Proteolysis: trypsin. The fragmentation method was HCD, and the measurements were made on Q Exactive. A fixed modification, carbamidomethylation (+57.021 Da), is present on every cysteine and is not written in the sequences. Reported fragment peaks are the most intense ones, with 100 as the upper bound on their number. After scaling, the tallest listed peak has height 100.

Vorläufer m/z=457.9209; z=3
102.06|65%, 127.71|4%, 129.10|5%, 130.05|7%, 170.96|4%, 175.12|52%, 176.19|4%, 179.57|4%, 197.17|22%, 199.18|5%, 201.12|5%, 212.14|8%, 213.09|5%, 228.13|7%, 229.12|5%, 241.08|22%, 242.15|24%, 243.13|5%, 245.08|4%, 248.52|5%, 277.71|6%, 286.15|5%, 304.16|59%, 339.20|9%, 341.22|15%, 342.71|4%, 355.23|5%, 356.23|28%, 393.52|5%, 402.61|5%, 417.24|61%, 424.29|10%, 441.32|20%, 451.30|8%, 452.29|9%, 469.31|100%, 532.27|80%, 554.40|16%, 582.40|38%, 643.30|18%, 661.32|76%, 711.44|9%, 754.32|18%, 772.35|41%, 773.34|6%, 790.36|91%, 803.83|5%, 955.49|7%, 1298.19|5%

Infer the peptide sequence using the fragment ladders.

The precursor at m/z 457.9209 with charge 3+ has a neutral mass of 1370.741 Da.

y ions read from the C-terminal end; the starting point is water plus a proton (19.018):
y1 175.12: +156.10 = R
y2 304.16: +129.04 = E
y3 417.24: +113.08 = L/I
y4 532.27: +115.03 = D
y5 661.32: +129.05 = E
y6 790.36: +129.04 = E
Difference between MH+ and the last y ion: 581.39 = an open gap

Start at 1.007 (a proton) and follow the b series from the N-terminus:
b 356.23: +355.22 = an open gap
b 469.31: +113.08 = L/I
b 582.40: +113.09 = L/I
b 711.44: +129.04 = E

Result: {355.22}LLEEDLER, incomplete where a mass is shown. L stands for leucine or isoleucine, which have the same mass.

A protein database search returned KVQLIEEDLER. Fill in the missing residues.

KVQ accounts for the 355.22 gap (calc. 355.222).
The peptide's calculated mass is 1370.741 Da.

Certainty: almost certain, 99%
Fragment assignments:
- imm. E, 102.06
- y1, 175.12
- internal DL-CO, 201.12
- internal VQ, 228.13
- internal DL, 229.12
- internal QL, 242.15
- internal IE, 243.13
- internal ED, 245.08
- y2-H2O, 286.15
- y2, 304.16
- b3-NH3, 339.20
- internal VQL, 341.22
- internal QLI, 355.23
- b3, 356.23
- y3, 417.24
- a4, 441.32
- b4-H2O, 451.30
- b4-NH3, 452.29
- b4, 469.31
- y4, 532.27
- a5, 554.40
- b5, 582.40
- y5-H2O, 643.30
- y5, 661.32
- b6, 711.44
- y6-H2O, 772.35
- y6-NH3, 773.34
- y6, 790.36